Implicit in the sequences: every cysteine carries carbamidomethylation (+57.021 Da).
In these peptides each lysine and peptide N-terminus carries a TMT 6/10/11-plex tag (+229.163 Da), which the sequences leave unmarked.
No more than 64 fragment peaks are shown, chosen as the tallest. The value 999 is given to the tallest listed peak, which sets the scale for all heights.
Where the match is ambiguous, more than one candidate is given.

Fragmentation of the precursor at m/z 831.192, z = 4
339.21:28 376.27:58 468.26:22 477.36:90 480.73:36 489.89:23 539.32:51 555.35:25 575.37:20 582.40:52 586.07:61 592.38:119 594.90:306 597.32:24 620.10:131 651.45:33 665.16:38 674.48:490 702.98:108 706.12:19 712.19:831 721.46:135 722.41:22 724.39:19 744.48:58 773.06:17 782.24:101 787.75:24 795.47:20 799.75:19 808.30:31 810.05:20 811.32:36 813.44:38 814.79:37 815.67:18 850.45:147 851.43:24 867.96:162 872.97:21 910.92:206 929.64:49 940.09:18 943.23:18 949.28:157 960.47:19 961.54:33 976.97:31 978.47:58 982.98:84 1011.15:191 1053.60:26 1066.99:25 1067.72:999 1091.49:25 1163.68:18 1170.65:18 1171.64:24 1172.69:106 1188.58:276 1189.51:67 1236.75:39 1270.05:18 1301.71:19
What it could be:
* ACNAHGGVFKDEIYIPLQEEDTK (confidence 0.99)
Chemical formula: C139[13C]12H236N33[15N]3O45S
Theoretical neutral mass: 3320.7320 Da
Explained intensity: 78%
Cleavages seen: 11 of 22
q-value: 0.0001
Order not fixed by the main ion series: A1-E12
Assignments: 376.27 [y1+], 477.36 [y2+], 592.38 [y3+], 594.90 [y8++], 620.10 [b13+++], 651.45 [y9++], 674.48 [b14+++], 712.19 [b15+++], 721.46 [y4+], 722.41 [y4+ 13C], 782.24 [b17+++], 850.45 [y5+], 851.43 [y5+ 13C], 867.96 [b19+++], 872.97 [b12++], 929.64 [b13++], 949.28 [b21+++], 961.54 [y6-NH3+], 982.98 [b22+++], 1011.15 [b14++], 1067.72 [b15++], 1091.49 [y7+], 1171.64 [y8-NH3+], 1172.69 [b17++], 1188.58 [y8+], 1189.51 [y8+ 13C], 1236.75 [b18++], 1301.71 [y9+]

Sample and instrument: The sample originates from Homo sapiens. Recorded for this sample: run type: fraction series; strain: Jurkat; material: cells; health: T-cell acute lymphoblastic leukemia cell line; time: 4 hours; tmt channels: vehicle (DMSO) x3, ALV1 1 µM, ALV2 1 µM; fraction: 6. The proteins had been digested by trypsin. Spectra were recorded on Orbitrap Fusion Lumos using CID fragmentation. Expect fragment mass errors of up to 0.5 m/z.